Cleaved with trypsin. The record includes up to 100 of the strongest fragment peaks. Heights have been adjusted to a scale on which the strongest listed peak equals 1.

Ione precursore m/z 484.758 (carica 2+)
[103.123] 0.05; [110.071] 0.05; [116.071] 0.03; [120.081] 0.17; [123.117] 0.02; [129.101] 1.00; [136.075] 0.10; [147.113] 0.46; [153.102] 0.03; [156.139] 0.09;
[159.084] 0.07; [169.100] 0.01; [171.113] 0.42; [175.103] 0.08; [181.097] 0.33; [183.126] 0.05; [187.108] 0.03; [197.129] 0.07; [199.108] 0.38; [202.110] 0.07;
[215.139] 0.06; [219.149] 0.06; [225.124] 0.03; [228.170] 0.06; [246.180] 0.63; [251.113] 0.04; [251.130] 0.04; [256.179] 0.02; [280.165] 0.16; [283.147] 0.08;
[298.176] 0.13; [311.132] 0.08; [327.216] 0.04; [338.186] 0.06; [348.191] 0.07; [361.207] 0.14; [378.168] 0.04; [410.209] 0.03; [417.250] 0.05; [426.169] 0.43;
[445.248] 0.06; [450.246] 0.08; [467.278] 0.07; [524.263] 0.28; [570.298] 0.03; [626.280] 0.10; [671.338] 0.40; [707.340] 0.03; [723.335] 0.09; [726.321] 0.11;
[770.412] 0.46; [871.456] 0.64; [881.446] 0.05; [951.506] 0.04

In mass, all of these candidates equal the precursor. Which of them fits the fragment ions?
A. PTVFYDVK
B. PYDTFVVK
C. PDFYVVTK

Option A, PTVFYDVK.

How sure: 99%
Peak labels: y1+ (147.113), y2+ (246.180), y3+ (361.207), y5+ (671.338), y6+ (770.412), y7+ (871.456), b2+ (199.108), b3+ (298.176), b4+ (445.248), b6+ (723.335), y1-H2O+ (129.101), y2-H2O+ (228.170), b2-H2O+ (181.097), b3-H2O+ (280.165), a2+ (171.113), a4+ (417.250), internal TVF (348.191), internal YDV (378.168), internal VFY (410.209), F immonium (120.081), Y immonium (136.075)